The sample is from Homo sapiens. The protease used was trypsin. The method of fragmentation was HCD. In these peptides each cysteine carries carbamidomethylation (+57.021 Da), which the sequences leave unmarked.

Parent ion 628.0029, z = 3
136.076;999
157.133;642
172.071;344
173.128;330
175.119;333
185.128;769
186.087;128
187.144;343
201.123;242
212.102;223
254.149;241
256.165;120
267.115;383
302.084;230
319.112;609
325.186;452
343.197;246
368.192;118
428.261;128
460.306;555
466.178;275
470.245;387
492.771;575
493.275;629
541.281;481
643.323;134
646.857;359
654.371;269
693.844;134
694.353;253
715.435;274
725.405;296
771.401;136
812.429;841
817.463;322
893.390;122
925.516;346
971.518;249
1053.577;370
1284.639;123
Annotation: 175.119: y(1) +R; 470.245: y(4) +ASH; 541.281: y(5) +A; 654.371: y(6) +L; 725.405: y(7) +A; 812.429: y(8) +S; 925.516: y(9) +L; 1053.577: y(10) +Q; 1284.639: y(12) +CA; 185.128: b(2) +LA; 256.165: b(3) +A; 343.197: b(4) +S; 325.186: b(4)-H2O; 157.133: a(2); 173.128: internal SL-CO; 201.123: internal SL
Rank 1: LAASLAACAQLSALAASHR
Conf.: 0.99
Mods: only the fixed ones; Formula: C79H136N26O25S; Mass error: -1.2 ppm; Matched intensity: 45%; Backbone bonds with an ion: 12 of 18; Species: Homo sapiens